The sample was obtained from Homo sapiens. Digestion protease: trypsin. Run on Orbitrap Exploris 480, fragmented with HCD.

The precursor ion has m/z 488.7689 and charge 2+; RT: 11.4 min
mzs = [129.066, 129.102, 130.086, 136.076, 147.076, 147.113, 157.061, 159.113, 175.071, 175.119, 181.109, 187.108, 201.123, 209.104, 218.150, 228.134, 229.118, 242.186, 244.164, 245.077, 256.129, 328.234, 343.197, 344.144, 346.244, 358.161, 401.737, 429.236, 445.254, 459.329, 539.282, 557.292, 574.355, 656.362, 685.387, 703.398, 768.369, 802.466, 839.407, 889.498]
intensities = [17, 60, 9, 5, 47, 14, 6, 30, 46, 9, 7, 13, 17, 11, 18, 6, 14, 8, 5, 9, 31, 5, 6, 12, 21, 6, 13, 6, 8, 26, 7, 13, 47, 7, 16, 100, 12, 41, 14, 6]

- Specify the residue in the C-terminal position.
  K = lysine.

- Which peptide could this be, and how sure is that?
  SSVEDIKAK
How sure: 95%

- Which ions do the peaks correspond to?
  129.102 is y1-H2O, 130.086 is y1-NH3, 147.076 is a2, 147.113 is y1, 157.061 is b2-H2O, 159.113 is internal SV-CO, 175.071 is b2, 187.108 is internal SV, 201.123 is y2-NH3, 218.150 is y2, 229.118 is internal VE, 242.186 is internal IK, 245.077 is internal ED, 256.129 is b3-H2O, 328.234 is y3-H2O, 343.197 is y6-H2O++, 344.144 is internal VED, 346.244 is y3, 358.161 is internal EDI, 401.737 is y7++, 445.254 is y8++, 459.329 is y4, 574.355 is y5, 685.387 is y6-H2O, 703.398 is y6, 802.466 is y7, 889.498 is y8